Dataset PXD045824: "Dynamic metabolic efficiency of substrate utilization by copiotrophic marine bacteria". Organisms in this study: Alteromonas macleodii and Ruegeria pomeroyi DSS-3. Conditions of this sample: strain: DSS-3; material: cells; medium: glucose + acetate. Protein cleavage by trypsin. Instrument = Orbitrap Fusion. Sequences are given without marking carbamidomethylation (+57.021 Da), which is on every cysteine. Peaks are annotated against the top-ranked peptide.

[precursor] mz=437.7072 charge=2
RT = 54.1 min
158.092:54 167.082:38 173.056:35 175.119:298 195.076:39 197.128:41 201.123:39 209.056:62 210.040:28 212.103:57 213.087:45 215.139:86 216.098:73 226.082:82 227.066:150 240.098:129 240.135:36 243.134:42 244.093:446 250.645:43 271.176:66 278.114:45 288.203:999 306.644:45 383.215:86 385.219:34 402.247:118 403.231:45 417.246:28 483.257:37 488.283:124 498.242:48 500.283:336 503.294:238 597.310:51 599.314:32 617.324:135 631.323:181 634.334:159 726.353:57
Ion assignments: 175.119 [y1 +R], 288.203 [y2 +L], 403.231 [y3 +D], 500.283 [y4 +P], 250.645 [y4^2], 631.323 [y5 +M], 244.093 [b2 +DQ], 158.092 [y1-17], 271.176 [y2-17], 385.219 [y3-18], 483.257 [y4-17], 226.082 [b2-18], 227.066 [b2-17], 216.098 [a2], 213.087 [int. PD]
Best match: DQMPDLR
Match confidence: 0.99
Mods: none; Elemental formula: C35H59N11O13S; Precursor error: -1.8 ppm; Share of listed intensity explained: 62%; Protein match: Xylulose kinase (xylB, Q5LV47); Protein positions: 198-204; Species: Ruegeria pomeroyi